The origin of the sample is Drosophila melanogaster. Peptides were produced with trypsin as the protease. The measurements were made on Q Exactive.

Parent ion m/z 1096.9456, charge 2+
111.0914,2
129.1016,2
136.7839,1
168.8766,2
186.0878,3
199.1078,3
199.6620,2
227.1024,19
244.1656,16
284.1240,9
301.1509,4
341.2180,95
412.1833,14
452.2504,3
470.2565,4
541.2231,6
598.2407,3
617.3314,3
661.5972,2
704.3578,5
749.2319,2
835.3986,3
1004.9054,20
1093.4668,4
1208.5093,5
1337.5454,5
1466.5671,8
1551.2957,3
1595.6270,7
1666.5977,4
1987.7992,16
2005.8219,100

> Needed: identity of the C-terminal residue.
Lysine (K)

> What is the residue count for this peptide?
The peptide has 19 residues.

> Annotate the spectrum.
129.1016 y1-H2O; 186.0878 internal-GQ; 199.1078 internal-PE-CO; 227.1024 internal-PE; 244.1656 y2; 284.1240 b3; 341.2180 y3; 412.1833 internal-PEGQ; 452.2504 y4-H2O; 470.2565 y4; 541.2231 internal-PEGQE; 598.2407 b6; 617.3314 y5; 704.3578 y6; 835.3986 y7; 1093.4668 y9; 1208.5093 y10; 1337.5454 y11; 1595.6270 y13

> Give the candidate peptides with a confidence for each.
DAPEGQEEEDEEMSFEPPK, probability 99%

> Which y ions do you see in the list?
y2, y3, y4, y5, y6, y7, y9, y10, y11 and y13.

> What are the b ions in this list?
b3 and b6.